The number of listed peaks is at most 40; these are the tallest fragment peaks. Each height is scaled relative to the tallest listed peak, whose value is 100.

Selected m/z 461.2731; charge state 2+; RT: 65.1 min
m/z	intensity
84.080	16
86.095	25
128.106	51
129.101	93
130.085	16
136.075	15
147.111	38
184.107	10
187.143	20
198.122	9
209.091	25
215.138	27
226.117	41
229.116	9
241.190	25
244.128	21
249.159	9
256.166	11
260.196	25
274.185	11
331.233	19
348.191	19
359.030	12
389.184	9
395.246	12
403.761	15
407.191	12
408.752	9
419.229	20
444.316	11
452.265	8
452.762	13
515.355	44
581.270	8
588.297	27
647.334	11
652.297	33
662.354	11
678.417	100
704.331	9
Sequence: DKYALALK
Estimated probability: 0.99
PTMs: none
Calculated monoisotopic mass: 920.5331 Da
Explained intensity: 66%
Cleavages seen: 7 of 7
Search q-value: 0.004
Precursor neutral mass: 920.532 Da
Order not shown by the fragments: none
Peaks accounted for: immonium K-NH3 (84.080); immonium L/I (86.095); y1-H2O (129.101); y1-NH3 (130.085); immonium Y (136.075); y1 (147.111); b2-H2O (226.117); b2 (244.128); int(ALA) (256.166); y2 (260.196); y3 (331.233); int(YAL) (348.191); b3-H2O (389.184); y7-NH3²⁺ (395.246); y7²⁺ (403.761); b3 (407.191); int(YALA) (419.229); y4 (444.316); parent-H2O²⁺ (452.265); parent-NH3²⁺ (452.762); y5 (515.355); b6 (662.354); y6 (678.417)

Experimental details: The sample: organism: Saccharomyces cerevisiae. Enzyme: trypsin. Fragmentation technique: HCD.